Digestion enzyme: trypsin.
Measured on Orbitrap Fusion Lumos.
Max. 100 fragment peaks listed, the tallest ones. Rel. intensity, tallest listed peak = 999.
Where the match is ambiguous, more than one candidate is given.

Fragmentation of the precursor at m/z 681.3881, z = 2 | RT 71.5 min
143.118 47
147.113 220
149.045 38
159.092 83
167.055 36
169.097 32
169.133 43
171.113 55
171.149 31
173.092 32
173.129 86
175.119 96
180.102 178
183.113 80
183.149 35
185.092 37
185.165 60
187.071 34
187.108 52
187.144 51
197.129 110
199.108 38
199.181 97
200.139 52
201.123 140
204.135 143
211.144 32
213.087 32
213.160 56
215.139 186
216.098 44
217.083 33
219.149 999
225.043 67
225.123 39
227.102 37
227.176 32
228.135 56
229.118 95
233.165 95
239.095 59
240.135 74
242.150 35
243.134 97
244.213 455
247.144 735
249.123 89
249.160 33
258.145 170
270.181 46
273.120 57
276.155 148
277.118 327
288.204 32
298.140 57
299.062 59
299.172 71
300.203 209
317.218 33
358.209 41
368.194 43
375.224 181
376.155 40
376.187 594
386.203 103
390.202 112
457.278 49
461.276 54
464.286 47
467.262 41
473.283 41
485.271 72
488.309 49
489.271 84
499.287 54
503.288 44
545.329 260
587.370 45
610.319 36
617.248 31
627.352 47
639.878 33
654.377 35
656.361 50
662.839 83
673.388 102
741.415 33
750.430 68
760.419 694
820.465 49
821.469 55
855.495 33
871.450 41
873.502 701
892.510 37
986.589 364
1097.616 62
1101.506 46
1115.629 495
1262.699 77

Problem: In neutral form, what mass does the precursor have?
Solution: It is 1360.762 Da, since (m/z − 1.00728) × 2 gives that value.

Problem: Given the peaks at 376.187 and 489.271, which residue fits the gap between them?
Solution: The match is leucine or isoleucine (L/I): gap 113.084, residue mass 113.084.

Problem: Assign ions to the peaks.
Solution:
147.11,y1+
276.16,y2+
375.22,y3+
488.31,y4+
545.33,y5+
673.39,y6+
760.42,y7+
873.50,y8+
986.59,y9+
1115.63,y10+
1262.70,y11+
247.14,b2+
376.19,b3+
489.27,b4+
258.15,y2-H2O+
656.36,y6-NH3+
855.50,y8-H2O+
1097.62,y10-H2O+
219.15,a2+
461.28,a4+
143.12,int. GL-CO
171.11,int. GL
173.13,int. LS-CO
183.11,int. LS-H2O
185.17,int. LV-CO
199.18,int. IL-CO
201.12,int. LS
213.16,int. LV
215.14,int. EI-CO
216.10,int. SQ
225.12,int. EI-H2O
227.18,int. IL
229.12,int. VE
243.13,int. EI
249.12,int. FE-CO
270.18,int. GLV
273.12,int. SQG
277.12,int. FE
299.17,int. QGL
386.20,int. LSQG
390.20,int. FEI
503.29,int. FEIL

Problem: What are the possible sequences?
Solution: VFEILSQGLVEK, 0.99